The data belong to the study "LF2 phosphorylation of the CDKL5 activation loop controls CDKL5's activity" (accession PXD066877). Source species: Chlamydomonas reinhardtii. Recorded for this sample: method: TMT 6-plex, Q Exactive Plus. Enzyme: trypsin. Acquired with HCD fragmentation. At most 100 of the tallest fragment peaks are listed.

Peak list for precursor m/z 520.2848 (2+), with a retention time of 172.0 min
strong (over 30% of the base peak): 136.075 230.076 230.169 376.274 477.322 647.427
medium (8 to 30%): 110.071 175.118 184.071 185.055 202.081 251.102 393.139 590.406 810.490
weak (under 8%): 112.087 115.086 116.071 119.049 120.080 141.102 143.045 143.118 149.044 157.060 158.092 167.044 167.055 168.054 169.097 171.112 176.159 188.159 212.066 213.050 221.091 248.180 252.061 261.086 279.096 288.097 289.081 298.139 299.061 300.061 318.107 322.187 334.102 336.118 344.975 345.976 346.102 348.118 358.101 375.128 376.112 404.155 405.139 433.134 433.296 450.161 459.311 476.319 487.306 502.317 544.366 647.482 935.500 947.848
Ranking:
#1 NDYGITK[+229.1629]: confident
PTMs: a TMT 6/10/11-plex tag on K7; Calculated mass: 1038.5549 Da; Precursor error: +0.2 ppm; Cleavages seen: 5 of 6; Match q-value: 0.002; Source protein: valine--tRNA ligase (CHLRE_12g537100v5, A0A2K3D577); Protein positions: 1156-1162; Taxon: Chlamydomonas reinhardtii; Measured neutral mass: 1038.555 Da; Order taken from the database: N1-D2
Fragment annotation:
y2: 477.322
y4: 647.427
imm(Y): 136.075
b2: 230.076
y1: 376.274
intact tag: 230.169
a2: 202.081
y3: 590.406
y5: 810.490
b3: 393.139
DY-CO internal: 251.102
b3-NH3: 376.112
YG internal: 221.091
DY internal: 279.096
b2-NH3: 213.050
b4: 450.161
DYG internal: 336.118
b2-H2O: 212.066
b3-H2O: 375.128
GI-CO internal: 143.118
b4-NH3: 433.134
GI internal: 171.112
y2-H2O: 459.311